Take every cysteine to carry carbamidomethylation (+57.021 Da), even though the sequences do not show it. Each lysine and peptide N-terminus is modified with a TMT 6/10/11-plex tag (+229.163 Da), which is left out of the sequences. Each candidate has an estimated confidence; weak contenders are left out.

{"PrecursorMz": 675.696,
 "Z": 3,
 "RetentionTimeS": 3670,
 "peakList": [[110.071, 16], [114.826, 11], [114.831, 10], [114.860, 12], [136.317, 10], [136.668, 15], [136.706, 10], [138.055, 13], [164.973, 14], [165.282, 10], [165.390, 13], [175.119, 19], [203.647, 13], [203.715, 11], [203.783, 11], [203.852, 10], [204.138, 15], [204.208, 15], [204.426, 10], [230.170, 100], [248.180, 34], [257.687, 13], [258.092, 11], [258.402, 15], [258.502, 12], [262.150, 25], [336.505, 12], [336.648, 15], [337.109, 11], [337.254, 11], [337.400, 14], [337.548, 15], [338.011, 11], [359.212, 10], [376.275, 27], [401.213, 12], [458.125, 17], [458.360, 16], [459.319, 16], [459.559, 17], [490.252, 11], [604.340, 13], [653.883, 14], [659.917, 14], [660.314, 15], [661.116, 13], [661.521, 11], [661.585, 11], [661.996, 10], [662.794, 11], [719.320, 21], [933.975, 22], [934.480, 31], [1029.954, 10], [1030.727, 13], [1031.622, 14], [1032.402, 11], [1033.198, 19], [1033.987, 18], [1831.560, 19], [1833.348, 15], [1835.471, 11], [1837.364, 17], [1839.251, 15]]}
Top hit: MENDESVKEEK - probable
Calculated mass: 2024.0705 Da
Explained intensity: 17%
Species: Mus musculus
Order not fixed by the main ion series: M1-E2, N3-D4, E5-E10
Assigned peaks: 376.275 (y1), 653.883 (y7++), 490.252 (b2), 719.320 (b4), 230.170 (intact tag)

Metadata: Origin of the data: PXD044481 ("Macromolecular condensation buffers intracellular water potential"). The biological material was derived from Mus musculus. Conditions of this sample: material: primary lung fibroblasts; tmt channels: control, hypoosmotic, hyperosmotic, low temperature, high temperature (duplicates) mixed in one run. Digested with trypsin. The fragmentation method was HCD, and the measurements were made on Q Exactive.